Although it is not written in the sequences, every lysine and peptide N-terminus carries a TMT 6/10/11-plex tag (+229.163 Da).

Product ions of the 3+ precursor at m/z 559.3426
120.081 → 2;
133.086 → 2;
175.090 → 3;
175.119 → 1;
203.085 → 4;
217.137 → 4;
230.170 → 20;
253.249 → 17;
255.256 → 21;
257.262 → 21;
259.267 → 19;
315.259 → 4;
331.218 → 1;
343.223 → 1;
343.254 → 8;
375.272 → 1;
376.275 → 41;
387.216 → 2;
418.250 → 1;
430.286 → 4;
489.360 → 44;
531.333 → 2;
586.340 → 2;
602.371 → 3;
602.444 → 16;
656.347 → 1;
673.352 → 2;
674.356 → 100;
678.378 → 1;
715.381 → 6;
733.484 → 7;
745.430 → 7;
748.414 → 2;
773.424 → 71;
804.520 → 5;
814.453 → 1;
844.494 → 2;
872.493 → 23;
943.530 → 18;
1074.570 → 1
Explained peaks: int. AM-28 at 175.090 | int. AM at 203.085 | intact tag at 230.170 | a1 at 315.259 | b1 at 343.254 | y1 at 376.275 | b2 at 430.286 | y2 at 489.360 | a3 at 531.333 | y3 at 602.444 | b4-18 at 656.347 | b4 at 674.356 | y4 at 733.484 | a5 at 745.430 | b5 at 773.424 | y5 at 804.520 | a6 at 844.494 | b6 at 872.493 | b7 at 943.530 | b8 at 1074.570
Interpretation: ISEDVVAMLLK [0.99]
Modified residues: only the fixed ones | Formula: C70[13C]8H136N14[15N]2O21S | Calculated monoisotopic mass: 1674.9996 Da | Mass error: +3.8 ppm | Intensity explained: 77% | Cleavages seen: 9 of 10 | Protein: V-type proton ATPase subunit G (KIW84_061941, A0A9D4W3V5) | Order taken from the database: E3-D4

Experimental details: Sample: Lathyrus oleraceus subsp. oleraceus. Protein digestion was performed with trypsin. Data were collected on Q Exactive.